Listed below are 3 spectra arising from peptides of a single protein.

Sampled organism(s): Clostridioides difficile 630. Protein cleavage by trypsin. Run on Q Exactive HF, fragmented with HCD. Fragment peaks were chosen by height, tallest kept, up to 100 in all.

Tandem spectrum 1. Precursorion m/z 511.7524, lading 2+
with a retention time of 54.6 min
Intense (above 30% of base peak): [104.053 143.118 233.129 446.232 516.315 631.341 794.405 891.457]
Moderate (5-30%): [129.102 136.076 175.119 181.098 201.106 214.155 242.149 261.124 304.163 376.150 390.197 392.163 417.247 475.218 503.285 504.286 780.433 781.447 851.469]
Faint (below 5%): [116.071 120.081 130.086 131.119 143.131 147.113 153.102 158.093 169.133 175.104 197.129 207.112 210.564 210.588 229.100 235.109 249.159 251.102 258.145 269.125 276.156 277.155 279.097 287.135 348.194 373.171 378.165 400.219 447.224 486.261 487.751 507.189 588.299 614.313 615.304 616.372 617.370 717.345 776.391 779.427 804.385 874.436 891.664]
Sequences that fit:
1) MPYDVLER, near certain, 99%
Annotated peaks: 175.12 y1 | 304.16 y2 | 417.25 y3 | 516.32 y4 | 631.34 y5 | 794.41 y6 | 891.46 y7 | 446.23 y7²⁺ | 229.10 b2 | 392.16 b3 | 507.19 b4 | 158.09 y1-NH3 | 287.14 y2-NH3 | 400.22 y3-NH3 | 614.31 y5-NH3 | 776.39 y6-H2O | 874.44 y7-NH3 | 201.11 a2 | 233.13 internal PY-CO | 251.10 internal YD-CO | 261.12 internal PY | 279.10 internal YD | 376.15 internal PYD | 378.17 internal YDV | 475.22 internal PYDV | 588.30 internal PYDVL | 717.35 internal PYDVLE | 104.05 imm(M) | 136.08 imm(Y)

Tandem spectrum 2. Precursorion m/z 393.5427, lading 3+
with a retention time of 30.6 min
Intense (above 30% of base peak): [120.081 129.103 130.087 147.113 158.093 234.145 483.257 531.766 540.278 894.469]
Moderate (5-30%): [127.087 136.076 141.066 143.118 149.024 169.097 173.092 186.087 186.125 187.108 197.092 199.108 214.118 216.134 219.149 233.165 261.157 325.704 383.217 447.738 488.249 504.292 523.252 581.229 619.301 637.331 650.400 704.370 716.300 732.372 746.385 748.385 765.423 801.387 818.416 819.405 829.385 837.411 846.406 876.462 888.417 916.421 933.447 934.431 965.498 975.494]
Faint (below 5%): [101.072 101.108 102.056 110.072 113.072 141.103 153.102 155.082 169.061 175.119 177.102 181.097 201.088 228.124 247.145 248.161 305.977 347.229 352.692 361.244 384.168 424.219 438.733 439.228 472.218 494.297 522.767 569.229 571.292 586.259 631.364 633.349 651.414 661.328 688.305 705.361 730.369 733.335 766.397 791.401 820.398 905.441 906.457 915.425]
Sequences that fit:
1) VNAEDRFLSK, near certain, 99%
Annotated peaks: 147.11 y1 | 234.15 y2 | 347.23 y3 | 494.30 y4 | 650.40 y5 | 325.70 y5²⁺ | 765.42 y6 | 383.22 y6²⁺ | 894.47 y7 | 447.74 y7²⁺ | 965.50 y8 | 483.26 y8²⁺ | 540.28 y9²⁺ | 214.12 b2 | 129.10 y1-H2O | 130.09 y1-NH3 | 216.13 y2-H2O | 876.46 y7-H2O | 438.73 y7-H2O²⁺ | 439.23 y7-NH3²⁺ | 531.77 y9-NH3²⁺ | 197.09 b2-NH3 | 186.13 a2 | 158.09 internal NA-CO | 173.09 internal AE-CO | 186.09 internal NA | 201.09 internal AE | 472.22 internal AEDR | 504.29 internal RFLS | 101.11 imm(K) | 102.06 imm(E) | 120.08 imm(F)

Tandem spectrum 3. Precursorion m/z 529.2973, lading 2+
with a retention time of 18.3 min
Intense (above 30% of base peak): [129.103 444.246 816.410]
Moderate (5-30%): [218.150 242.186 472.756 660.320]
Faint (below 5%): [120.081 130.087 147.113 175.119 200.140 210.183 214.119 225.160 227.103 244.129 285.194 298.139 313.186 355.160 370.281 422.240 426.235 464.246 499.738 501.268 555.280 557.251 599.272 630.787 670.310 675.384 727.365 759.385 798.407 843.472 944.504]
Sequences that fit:
1) LKGVSEPEAK, near certain, 99%
Annotated peaks: 147.11 y1 | 218.15 y2 | 444.25 y4 | 660.32 y6 | 759.39 y7 | 816.41 y8 | 944.50 y9 | 472.76 y9²⁺ | 242.19 b2 | 129.10 y1-H2O | 130.09 y1-NH3 | 200.14 y2-H2O | 426.24 y4-H2O | 555.28 y5-H2O | 798.41 y8-H2O | 464.25 y9-NH3²⁺ | 225.16 b2-NH3 | 227.10 internal EP | 244.13 internal GVS | 285.19 internal KGV | 298.14 internal PEA

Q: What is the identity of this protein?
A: GMP synthase [glutamine-hydrolyzing] (guaA, Q18CT8).

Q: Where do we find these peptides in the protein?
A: VNAEDRFLSK (276-285), LKGVSEPEAK (286-295), MPYDVLER (474-481).

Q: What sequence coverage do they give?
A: Coverage: 28 of 511 residues, 5%.